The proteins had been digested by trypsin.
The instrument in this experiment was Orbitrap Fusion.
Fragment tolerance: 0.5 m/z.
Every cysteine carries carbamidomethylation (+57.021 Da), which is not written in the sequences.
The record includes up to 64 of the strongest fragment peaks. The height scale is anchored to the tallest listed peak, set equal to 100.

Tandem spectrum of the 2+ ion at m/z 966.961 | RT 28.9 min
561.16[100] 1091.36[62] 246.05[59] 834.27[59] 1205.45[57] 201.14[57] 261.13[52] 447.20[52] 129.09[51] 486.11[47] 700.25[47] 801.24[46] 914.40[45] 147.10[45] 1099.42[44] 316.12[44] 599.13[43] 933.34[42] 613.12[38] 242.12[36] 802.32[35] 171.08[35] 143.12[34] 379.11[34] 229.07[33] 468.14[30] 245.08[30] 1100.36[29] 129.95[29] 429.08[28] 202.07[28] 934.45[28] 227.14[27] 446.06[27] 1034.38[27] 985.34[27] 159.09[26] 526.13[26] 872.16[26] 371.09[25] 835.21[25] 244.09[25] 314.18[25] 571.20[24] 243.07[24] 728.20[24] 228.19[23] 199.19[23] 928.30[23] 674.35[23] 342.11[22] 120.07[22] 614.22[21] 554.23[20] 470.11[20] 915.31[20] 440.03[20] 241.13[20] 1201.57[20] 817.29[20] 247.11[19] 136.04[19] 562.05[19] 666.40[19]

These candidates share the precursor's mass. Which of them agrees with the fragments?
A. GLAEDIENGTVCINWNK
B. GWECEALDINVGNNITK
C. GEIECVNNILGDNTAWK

Option A. Tally of matched b and y ions: 17 for A, 2 for B and 4 for C.

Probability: 99%
Peaks accounted for: {"561.16": "y4", "1091.36": "y9", "834.27": "y6", "1205.45": "y10", "261.13": "y2", "447.20": "y3", "129.09": "y1-H2O", "486.11": "b5", "147.10": "y1", "1099.42": "b11", "599.13": "b6", "933.34": "y7", "242.12": "b3", "171.08": "b2", "143.12": "a2", "468.14": "b5-H2O", "1100.36": "b11 iso1", "429.08": "y3-H2O", "934.45": "y7 iso1", "1034.38": "y8", "159.09": "imm W", "371.09": "b4", "835.21": "y6 iso1", "244.09": "y2-NH3", "571.20": "a6", "728.20": "b7", "674.35": "y5", "817.29": "y6-NH3", "562.05": "y4 iso1"}